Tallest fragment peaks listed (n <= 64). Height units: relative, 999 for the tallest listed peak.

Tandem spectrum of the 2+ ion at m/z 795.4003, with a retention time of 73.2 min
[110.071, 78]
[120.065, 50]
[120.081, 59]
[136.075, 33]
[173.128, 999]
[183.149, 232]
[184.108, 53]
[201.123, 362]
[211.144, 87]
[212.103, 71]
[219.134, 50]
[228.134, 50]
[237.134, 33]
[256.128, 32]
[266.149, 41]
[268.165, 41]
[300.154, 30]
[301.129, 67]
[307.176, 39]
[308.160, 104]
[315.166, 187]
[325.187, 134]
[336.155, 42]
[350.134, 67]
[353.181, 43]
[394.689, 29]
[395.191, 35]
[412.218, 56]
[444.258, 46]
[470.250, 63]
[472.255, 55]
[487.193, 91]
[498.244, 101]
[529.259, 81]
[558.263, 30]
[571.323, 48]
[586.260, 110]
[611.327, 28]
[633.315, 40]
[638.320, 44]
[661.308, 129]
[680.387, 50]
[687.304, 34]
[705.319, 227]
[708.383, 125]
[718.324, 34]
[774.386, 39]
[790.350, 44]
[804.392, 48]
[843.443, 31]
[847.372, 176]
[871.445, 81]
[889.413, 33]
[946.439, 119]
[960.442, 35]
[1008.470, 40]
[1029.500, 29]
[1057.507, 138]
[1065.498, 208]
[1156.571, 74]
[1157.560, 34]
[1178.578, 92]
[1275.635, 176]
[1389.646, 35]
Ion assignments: 120.065 = y1 +T | 219.134 = y2 +V | 705.319 = y6 | 804.392 = y7 +V | 1008.470 = y9 +GF | 1065.498 = y10 +G | 1178.578 = y11 +L | 1275.635 = y12 +P | 638.320 = y12++ | 201.123 = b2 +SI | 315.166 = b3 +N | 412.218 = b4 +P | 687.304 = y6-H2O | 395.191 = b4-NH3 | 173.128 = a2 | 183.149 = int(PL-CO) | 184.108 = int(NP-CO) | 211.144 = int(PL) | 212.103 = int(NP) | 228.134 = int(IN) | 237.134 = int(VH) | 268.165 = int(PLG) | 301.129 = int(HY) | 325.187 = int(INP) | 350.134 = int(YGE) | 472.255 = int(PLGGF) | 487.193 = int(HYGE) | 571.323 = int(PLGGFV) | 110.071 = immonium H | 120.081 = immonium F | 136.075 = immonium Y
Plausible peptides:
1. SINPLGGFVHYGEVT (prob. 99%)
Modifications: none; Cleavages seen: 9 of 14; Organism: Homo sapiens; Observed mass: 1588.786 Da

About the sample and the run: The sample was sourced from Homo sapiens. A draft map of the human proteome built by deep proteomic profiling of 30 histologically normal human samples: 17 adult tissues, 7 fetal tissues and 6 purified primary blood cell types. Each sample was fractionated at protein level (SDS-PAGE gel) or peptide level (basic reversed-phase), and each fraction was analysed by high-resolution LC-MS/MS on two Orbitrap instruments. Which fragmentation method? HCD.